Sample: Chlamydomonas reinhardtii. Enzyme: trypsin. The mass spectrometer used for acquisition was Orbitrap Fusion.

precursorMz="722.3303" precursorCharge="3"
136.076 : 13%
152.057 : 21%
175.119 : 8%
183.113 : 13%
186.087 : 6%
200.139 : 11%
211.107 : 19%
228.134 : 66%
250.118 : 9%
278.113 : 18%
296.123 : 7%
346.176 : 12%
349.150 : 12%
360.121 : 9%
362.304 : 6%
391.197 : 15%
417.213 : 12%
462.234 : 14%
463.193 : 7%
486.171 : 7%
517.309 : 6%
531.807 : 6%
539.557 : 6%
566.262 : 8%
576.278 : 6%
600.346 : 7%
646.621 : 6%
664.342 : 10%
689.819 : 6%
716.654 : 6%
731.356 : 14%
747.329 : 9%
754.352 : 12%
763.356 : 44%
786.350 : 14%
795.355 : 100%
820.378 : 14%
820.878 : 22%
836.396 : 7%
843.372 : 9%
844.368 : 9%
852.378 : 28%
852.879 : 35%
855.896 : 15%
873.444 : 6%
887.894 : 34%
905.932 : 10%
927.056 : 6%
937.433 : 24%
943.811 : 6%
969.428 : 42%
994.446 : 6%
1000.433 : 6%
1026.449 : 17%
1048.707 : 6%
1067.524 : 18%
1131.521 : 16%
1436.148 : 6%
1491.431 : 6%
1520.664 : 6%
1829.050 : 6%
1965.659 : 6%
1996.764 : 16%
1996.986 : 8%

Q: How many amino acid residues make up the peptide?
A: A total of 20 residues.

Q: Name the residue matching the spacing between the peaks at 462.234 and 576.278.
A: The two peaks differ by 114.044; this matches asparagine (N), residue mass 114.043.

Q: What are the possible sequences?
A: INYANPDM(+15.99)VGHTGDM(+15.99)AATVR (99%)

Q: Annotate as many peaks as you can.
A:
m/z 136.08: imm(Y)
m/z 175.12: y1
m/z 186.09: int. AN
m/z 200.14: a2
m/z 211.11: b2-NH3
m/z 228.13: b2
m/z 250.12: int. NY-CO
m/z 278.11: int. NY
m/z 349.15: int. NYA
m/z 360.12: int. PDM(+15.99)
m/z 391.20: b3
m/z 462.23: b4
m/z 463.19: int. NYAN
m/z 517.31: y5
m/z 566.26: y11^2
m/z 576.28: b5
m/z 600.35: y6-CH4SO
m/z 646.62: y18^3
m/z 664.34: y6
m/z 716.65: prec-NH3^3
m/z 763.36: y15-CH4SO^2
m/z 786.35: y15-H2O^2
m/z 795.36: y15^2
m/z 820.38: y16-CH4SO^2
m/z 820.88: y16-CH4SO^2 13C
m/z 836.40: y8
m/z 843.37: y16-H2O^2
m/z 852.38: y16^2
m/z 852.88: y16^2 13C
m/z 855.90: y17-CH4SO^2
m/z 873.44: y9-CH4SO
m/z 887.89: y17^2
m/z 937.43: y9
m/z 969.43: y18^2
m/z 994.45: y19-CH4SO^2
m/z 1026.45: y19^2
m/z 1067.52: y11-CH4SO
m/z 1131.52: y11